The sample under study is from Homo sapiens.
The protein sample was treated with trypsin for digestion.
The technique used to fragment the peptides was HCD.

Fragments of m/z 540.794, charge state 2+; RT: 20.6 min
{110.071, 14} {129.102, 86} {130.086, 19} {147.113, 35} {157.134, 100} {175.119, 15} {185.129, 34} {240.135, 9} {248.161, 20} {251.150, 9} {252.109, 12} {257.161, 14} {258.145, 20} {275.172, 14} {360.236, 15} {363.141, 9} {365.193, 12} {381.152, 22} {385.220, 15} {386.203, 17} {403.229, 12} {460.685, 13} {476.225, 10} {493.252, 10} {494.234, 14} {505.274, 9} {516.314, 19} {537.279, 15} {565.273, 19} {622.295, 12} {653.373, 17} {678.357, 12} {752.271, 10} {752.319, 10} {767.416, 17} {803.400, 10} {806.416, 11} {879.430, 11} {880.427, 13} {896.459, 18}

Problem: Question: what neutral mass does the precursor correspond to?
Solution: 1079.573 Da, calculated as (m/z − 1.00728) × 2.

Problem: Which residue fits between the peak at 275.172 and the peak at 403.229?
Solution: The spacing of 128.057 matches glutamine (Q), whose residue mass is 128.059.

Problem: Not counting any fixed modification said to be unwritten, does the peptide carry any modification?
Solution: None to report.

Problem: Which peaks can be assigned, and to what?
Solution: 147.113 (y1 +K); 275.172 (y2 +Q); 403.229 (y3 +Q); 516.314 (y4 +L); 653.373 (y5 +H); 767.416 (y6 +N); 896.459 (y7 +E); 505.274 (y8++ +L); 185.129 (b2 +AL); 565.273 (b5 +ENH); 678.357 (b6 +L); 806.416 (b7 +Q); 129.102 (y1-H2O); 130.086 (y1-NH3); 257.161 (y2-H2O); 258.145 (y2-NH3); 385.220 (y3-H2O); 386.203 (y3-NH3); 879.430 (y7-NH3); 157.134 (a2); 537.279 (a5); 251.150 (int(HL)); 252.109 (int(NH)); 363.141 (int(ENH-H2O)); 365.193 (int(NHL)); 381.152 (int(ENH)); 493.252 (int(NHLQ)); 494.234 (int(LENH)); 110.071 (immonium H)

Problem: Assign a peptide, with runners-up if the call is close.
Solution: ALENHLQQK 0.99

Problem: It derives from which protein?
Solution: Protein FAM184A (FAM184A, Q8NB25), residues 768 to 776.

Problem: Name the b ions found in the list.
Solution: b2, b5, b6 and b7.